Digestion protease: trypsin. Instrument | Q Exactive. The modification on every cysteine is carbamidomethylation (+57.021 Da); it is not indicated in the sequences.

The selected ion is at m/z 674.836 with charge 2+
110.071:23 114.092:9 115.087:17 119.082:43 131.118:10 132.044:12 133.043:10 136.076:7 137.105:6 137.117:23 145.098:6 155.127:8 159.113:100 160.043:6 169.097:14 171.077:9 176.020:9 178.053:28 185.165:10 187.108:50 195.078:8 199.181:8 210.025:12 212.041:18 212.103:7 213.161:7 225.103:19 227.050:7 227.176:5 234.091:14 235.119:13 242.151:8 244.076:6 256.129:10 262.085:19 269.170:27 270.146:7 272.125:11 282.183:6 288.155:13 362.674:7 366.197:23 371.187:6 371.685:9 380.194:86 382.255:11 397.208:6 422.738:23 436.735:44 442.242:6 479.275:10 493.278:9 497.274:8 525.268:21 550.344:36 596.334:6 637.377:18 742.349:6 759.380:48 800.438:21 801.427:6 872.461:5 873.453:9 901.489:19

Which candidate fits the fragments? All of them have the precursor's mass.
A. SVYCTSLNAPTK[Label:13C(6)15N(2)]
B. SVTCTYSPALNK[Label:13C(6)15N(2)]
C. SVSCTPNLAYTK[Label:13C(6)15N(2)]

Option: B; peptide: SVTCTYSPALNK[Label:13C(6)15N(2)]. Matches (b and y ions) = 2 for A, 9 for B and 2 for C.

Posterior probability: 99%
Peak identities: 133.043 imm C(cam); 136.076 imm Y; 137.117 y1-H2O; 155.127 y1; 159.113 a2; 169.097 b2-H2O; 187.108 b2; 256.129 internal SPA; 269.170 y2; 270.146 b3-H2O; 282.183 internal PAL; 288.155 b3; 382.255 y3; 442.242 y8-H2O^2; 550.344 y5; 637.377 y6; 800.438 y7; 901.489 y8